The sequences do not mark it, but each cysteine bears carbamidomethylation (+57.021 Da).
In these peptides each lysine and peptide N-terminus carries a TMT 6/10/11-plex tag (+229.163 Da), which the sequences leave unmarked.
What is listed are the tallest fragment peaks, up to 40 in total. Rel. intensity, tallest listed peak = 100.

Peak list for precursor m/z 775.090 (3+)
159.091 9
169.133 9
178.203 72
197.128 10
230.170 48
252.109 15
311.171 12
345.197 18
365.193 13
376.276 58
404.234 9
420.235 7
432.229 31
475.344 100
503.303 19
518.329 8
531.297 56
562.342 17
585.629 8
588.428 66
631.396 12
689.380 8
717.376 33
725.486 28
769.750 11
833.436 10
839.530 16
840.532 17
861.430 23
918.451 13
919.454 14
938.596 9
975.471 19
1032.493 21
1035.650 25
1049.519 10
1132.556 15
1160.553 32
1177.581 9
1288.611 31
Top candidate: DSVWGSGGGQQPVNHLVK
Confidence: 0.99
Close rivals: nothing close
PTMs: only the fixed ones; Calculated monoisotopic mass: 2322.2486 Da; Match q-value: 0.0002
Interpreted peaks: 475.344 y2+, 588.428 y3+, 376.276 y1+, 531.297 b3+, 230.170 whole tag, 717.376 b4+, 1160.553 b10+, 432.229 b2+, 1288.611 b11+, 725.486 y4+, 1035.650 y7+, 861.430 b6+, 1032.493 b9+, 503.303 a3+, 975.471 b8+, 345.197 b1+, 840.532 y5+ iso1, 839.530 y5+, 252.109 internal NH, 1132.556 a10+, 919.454 b7+ iso1, 918.451 b7+, 365.193 internal NHL, 311.171 internal PVN, 833.436 a6+, 197.128 internal PV, 169.133 internal PV-CO, 159.091 imm(W), 938.596 y6+, 404.234 a2+, 689.380 a4+, 518.329 y7++

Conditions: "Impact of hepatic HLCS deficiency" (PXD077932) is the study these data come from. The biological source of the sample is Mus musculus. Proteins were digested with trypsin. Mass spectrometer: Orbitrap Fusion Lumos. Fragmentation method: HCD.